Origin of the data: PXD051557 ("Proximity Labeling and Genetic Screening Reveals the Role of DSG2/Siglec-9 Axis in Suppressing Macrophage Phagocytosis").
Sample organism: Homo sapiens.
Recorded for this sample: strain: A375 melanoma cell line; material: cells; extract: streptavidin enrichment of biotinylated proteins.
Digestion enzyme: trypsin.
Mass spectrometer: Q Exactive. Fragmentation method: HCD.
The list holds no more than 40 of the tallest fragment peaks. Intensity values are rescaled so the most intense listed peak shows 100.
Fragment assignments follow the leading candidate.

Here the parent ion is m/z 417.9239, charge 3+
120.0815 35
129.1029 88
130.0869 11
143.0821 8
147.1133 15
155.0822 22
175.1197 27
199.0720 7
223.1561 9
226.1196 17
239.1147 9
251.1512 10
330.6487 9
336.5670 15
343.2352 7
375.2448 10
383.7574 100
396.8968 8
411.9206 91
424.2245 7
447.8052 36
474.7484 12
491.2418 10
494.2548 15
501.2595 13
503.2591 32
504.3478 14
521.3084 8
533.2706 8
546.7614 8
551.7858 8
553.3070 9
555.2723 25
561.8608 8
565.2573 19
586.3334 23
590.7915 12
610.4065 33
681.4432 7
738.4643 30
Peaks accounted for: 175.1197 -> y1 +R, 383.7574 -> y6++, 447.8052 -> y7++ +K, 504.3478 -> y8++ +I, 336.5670 -> y8+++, 561.8608 -> y9++ +D, 375.2448 -> y6-NH3++, 411.9206 -> p-H2O+++
Candidate sequences:
1. EDIKPLKRPR, probability 99%
Mods: none
Formula: C55H98N18O15
Theoretical neutral mass: 1250.7459 Da
Explained intensity: 36%
Cleavages seen: 5 of 9
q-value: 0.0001
Source protein: DNA topoisomerase 1 (TOP1, P11387)
Location: 131-140